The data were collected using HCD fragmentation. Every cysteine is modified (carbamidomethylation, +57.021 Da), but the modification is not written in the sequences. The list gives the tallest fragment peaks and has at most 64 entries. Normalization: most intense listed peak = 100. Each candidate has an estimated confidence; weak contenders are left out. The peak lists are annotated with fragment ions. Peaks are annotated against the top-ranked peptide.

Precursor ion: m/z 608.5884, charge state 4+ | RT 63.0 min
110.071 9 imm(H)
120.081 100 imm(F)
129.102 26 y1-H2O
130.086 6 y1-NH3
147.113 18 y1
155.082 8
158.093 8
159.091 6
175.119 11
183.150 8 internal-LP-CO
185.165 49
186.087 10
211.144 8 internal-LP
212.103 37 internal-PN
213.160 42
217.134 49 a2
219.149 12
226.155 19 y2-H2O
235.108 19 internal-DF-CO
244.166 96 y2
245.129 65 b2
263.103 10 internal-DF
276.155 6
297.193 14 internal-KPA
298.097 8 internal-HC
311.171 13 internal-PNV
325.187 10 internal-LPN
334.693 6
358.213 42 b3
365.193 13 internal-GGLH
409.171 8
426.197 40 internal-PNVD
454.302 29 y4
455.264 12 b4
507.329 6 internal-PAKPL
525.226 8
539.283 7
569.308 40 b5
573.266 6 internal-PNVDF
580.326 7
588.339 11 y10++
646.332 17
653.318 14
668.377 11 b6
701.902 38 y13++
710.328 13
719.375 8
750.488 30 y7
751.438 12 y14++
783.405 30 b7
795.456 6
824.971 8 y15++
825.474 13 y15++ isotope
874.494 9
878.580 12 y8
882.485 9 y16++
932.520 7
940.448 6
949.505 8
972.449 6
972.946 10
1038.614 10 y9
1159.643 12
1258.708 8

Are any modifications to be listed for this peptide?
Negative.

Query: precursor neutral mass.
First m/z − 1.00728, then × 4: 2430.324 Da.

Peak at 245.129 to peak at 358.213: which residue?
The observed gap, 113.084, agrees with the residue mass of leucine or isoleucine (L/I), 113.084.

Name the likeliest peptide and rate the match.
PFLPNVDFVGGLHCKPAKPLPK (very high, 99%)

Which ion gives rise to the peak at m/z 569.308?
At m/z 569.308 the ion is b5, which denotes the first 5 residues (PFLPN), charge 1+.

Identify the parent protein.
UDP-glucuronosyltransferase 2B10 (UGT2B10, P36537), residues 268 to 289 (not unique: other genes encoding it, 2).